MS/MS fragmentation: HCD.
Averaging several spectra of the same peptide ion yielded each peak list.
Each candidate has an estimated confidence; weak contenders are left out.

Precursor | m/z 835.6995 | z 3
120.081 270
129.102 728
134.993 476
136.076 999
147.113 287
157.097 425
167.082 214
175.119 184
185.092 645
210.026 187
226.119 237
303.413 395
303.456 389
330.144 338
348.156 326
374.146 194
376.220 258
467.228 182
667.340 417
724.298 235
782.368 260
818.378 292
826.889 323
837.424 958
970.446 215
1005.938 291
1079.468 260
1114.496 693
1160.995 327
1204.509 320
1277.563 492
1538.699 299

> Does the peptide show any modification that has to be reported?
None to report.

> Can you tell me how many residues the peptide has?
Length: 22 residues.

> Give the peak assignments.
y1 +K (147.113), y3 +TQ (376.220), y6 +GYA (667.340), y7 +D (782.368), y9 +ST (970.446), y11 +GS (1114.496), y12 +Y (1277.563), y18++ (1005.938), y19++ +F (1079.468), y20++ +Y (1160.995), y21++ +S (1204.509), b2 +PS (185.092), b3 +Y (348.156), b6 +FND (724.298), y1-H2O (129.102), b2-H2O (167.082), b3-H2O (330.144), a2 (157.097), Imm-F (120.081), Imm-Y (136.076)

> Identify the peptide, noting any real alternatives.
PSYFNDFDNKYGSSTDGYATQK [0.99]

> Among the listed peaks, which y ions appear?
y1, y3, y6, y7, y9, y11, y12, y18, y19, y20 and y21.

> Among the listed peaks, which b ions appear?
b2, b3 and b6.

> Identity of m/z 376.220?
m/z 376.220 = y3; the last 3 residues (TQK), charge 1+.

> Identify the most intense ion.
Assignment for m/z 136.076: Imm-Y, i.e. the immonium ion of tyrosine.